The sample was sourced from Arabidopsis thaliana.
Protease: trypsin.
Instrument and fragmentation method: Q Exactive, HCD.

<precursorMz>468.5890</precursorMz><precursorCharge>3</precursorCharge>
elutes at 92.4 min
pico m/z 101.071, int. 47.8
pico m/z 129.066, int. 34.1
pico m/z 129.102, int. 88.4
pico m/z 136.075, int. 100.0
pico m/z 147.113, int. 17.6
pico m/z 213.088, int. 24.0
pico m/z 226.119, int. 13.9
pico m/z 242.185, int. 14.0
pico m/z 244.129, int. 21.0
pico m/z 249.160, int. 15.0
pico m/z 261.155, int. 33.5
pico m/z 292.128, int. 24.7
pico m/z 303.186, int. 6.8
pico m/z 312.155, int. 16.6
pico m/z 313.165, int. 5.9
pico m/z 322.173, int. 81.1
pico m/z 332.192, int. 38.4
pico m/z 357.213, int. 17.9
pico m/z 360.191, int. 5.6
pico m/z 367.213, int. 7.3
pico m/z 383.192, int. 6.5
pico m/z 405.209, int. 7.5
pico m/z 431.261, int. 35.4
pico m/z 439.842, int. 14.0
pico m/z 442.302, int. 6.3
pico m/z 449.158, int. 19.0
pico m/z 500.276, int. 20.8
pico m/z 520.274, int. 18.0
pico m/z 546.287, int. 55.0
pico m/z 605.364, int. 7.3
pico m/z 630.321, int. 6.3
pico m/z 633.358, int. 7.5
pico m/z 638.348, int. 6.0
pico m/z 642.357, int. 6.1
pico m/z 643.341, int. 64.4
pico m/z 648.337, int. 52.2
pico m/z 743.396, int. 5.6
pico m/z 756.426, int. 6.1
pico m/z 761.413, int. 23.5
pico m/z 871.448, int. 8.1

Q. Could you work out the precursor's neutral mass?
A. 1402.745 Da, obtained as 3 × (m/z − 1.00728).

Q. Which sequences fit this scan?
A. GAYLKDIPN(+0.98)VANK
ID confidence: 99%

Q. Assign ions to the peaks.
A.
m/z 147.113: y1
m/z 261.155: y2
m/z 332.192: y3
m/z 431.261: y4
m/z 546.287: y5
m/z 643.341: y6
m/z 322.173: y6^2+
m/z 756.426: y7
m/z 871.448: y8
m/z 500.276: y9^2+
m/z 638.348: y11^2+
m/z 129.066: b2
m/z 292.128: b3
m/z 405.209: b4
m/z 648.337: b6
m/z 761.413: b7
m/z 129.102: y1-H2O
m/z 244.129: y2-NH3
m/z 630.321: b6-H2O
m/z 101.071: a2
m/z 213.088: internal-PN(+0.98)
m/z 242.185: internal-LK
m/z 312.155: internal-PN(+0.98)V
m/z 357.213: internal-LKD
m/z 383.192: internal-PN(+0.98)VA
m/z 520.274: internal-YLKD
m/z 136.075: imm. Y

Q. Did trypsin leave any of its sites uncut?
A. The enzyme failed to cut after K5, giving a count of 1.

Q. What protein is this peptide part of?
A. DEK domain-containing chromatin-associated protein 3 (DEK3, Q9SUA1), residues 348 to 360; number of other genes with the same peptide: 4.